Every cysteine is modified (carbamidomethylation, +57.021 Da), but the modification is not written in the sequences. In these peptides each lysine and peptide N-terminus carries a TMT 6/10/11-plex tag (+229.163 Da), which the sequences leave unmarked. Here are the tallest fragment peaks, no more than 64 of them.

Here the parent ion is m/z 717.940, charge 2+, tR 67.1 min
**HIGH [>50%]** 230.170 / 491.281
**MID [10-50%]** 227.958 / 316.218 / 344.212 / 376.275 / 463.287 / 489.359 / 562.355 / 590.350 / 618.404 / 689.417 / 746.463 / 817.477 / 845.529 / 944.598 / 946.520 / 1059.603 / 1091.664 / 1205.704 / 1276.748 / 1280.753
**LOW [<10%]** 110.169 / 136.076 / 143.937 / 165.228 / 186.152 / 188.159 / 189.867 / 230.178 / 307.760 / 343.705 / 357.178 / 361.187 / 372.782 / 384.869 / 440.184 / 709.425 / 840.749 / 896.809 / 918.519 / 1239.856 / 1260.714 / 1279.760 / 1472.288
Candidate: NFVVQELK (prob. 0.99)
Modified residues: only the fixed ones | Molecular formula: C61[13C]8H113N13[15N]2O17 | Explained intensity: 74% | Cleavages seen: 7 of 7 | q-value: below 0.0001 | Protein match: Guanylate kinase (oya, Q9VTB3) | Protein positions: 214-221 | Precursor neutral mass: 1433.865 Da
Identified fragments: 230.170 cleaved tag, 316.218 a1, 344.212 b1, 357.178 internal-VQE, 376.275 y1, 463.287 a2, 489.359 y2, 491.281 b2, 562.355 a3, 590.350 b3, 618.404 y3, 689.417 b4, 709.425 precursor-NH3(2+), 746.463 y4, 817.477 b5, 845.529 y5, 918.519 a6, 944.598 y6, 946.520 b6, 1059.603 b7, 1091.664 y7

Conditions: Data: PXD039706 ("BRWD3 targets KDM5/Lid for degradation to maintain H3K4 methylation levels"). Taxon: Drosophila melanogaster. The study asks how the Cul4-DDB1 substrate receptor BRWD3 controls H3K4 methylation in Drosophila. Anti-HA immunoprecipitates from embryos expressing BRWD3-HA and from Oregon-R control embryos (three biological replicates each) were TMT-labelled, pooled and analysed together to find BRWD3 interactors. Conditions of this sample: material: embryos; time: 18-24 h after egg laying; extract: anti-HA immunoprecipitation; mixed conditions: BRWD3-HA IP and Oregon-R control IP, 3 replicates each. Proteins were subjected to digestion with trypsin. Mass spectrometer: Orbitrap Fusion. Fragmentation method: HCD.